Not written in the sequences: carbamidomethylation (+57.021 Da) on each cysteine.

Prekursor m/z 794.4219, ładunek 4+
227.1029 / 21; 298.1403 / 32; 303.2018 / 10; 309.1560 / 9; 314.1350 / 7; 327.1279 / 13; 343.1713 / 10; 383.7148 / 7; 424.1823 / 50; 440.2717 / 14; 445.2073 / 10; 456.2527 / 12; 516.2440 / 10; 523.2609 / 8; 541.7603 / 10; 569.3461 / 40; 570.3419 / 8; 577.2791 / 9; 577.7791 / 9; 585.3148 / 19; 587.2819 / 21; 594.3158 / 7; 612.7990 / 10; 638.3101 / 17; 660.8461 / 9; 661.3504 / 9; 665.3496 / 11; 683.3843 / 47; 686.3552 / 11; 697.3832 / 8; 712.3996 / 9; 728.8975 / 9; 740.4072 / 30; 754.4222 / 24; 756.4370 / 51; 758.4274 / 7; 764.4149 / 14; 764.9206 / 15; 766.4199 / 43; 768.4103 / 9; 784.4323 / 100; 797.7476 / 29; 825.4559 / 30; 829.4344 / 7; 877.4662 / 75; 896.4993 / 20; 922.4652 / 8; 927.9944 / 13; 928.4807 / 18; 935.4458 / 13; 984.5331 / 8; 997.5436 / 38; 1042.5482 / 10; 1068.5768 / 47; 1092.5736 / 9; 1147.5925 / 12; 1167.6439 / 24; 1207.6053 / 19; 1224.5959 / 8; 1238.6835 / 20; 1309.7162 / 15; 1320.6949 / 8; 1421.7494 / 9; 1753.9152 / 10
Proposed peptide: ARDLINTPPNDLTPEAFAAVATAAGKEHGVK
Probability: 0.99
PTMs: none
Elemental formula: C139H224N40O45
Monoisotopic mass: 3173.6469 Da
Error: +3.6 ppm
Matched intensity: 81%
Bond coverage: 21 of 30
Order not fixed by the main ion series: A1-D3, P9-N10, P14-E15, G25-H28, G29-K31
Annotated peaks:
227.1029 / 21 int. PE; 298.1403 / 32 int. PEA; 303.2018 / 10 y3; 309.1560 / 9 int. PPN; 314.1350 / 7 ?; 327.1279 / 13 int. PND; 343.1713 / 10 b3; 383.7148 / 7 b7-H2O 2+; 424.1823 / 50 int. PPND; 440.2717 / 14 ?; 445.2073 / 10 int. PEAF; 456.2527 / 12 b4; 516.2440 / 10 int. PEAFA; 523.2609 / 8 ?; 541.7603 / 10 ?; 569.3461 / 40 b5; 570.3419 / 8 ?; 577.2791 / 9 ?; 577.7791 / 9 ?; 585.3148 / 19 y18 3+; 587.2819 / 21 int. PEAFAA; 594.3158 / 7 ?; 612.7990 / 10 ?; 638.3101 / 17 int. PPNDLT; 660.8461 / 9 b12 2+; 661.3504 / 9 b12 2+ 13C; 665.3496 / 11 ?; 683.3843 / 47 b6; 686.3552 / 11 ?; 697.3832 / 8 ?; 712.3996 / 9 ?; 728.8975 / 9 y15 2+; 740.4072 / 30 ?; 754.4222 / 24 y7; 756.4370 / 51 a7; 758.4274 / 7 ?; 764.4149 / 14 y16 2+; 764.9206 / 15 y16 2+ 13C; 766.4199 / 43 b7-H2O; 768.4103 / 9 ?; 784.4323 / 100 b7; 797.7476 / 29 y24 3+; 825.4559 / 30 y8; 829.4344 / 7 ?; 877.4662 / 75 y18 2+; 896.4993 / 20 y9; 922.4652 / 8 ?; 927.9944 / 13 y19 2+; 928.4807 / 18 ?; 935.4458 / 13 ?; 984.5331 / 8 y20 2+; 997.5436 / 38 y10; 1042.5482 / 10 ?; 1068.5768 / 47 y11; 1092.5736 / 9 b10; 1147.5925 / 12 y23 2+; 1167.6439 / 24 y12; 1207.6053 / 19 b11; 1224.5959 / 8 ?; 1238.6835 / 20 y13; 1309.7162 / 15 y14; 1320.6949 / 8 b12; 1421.7494 / 9 b13; 1753.9152 / 10 y18

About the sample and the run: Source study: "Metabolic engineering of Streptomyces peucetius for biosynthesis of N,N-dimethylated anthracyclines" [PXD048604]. The biological material was derived from Streptomyces peucetius subsp. caesius. Digestion of the proteins employed trypsin. Setup: Q Exactive HF, HCD.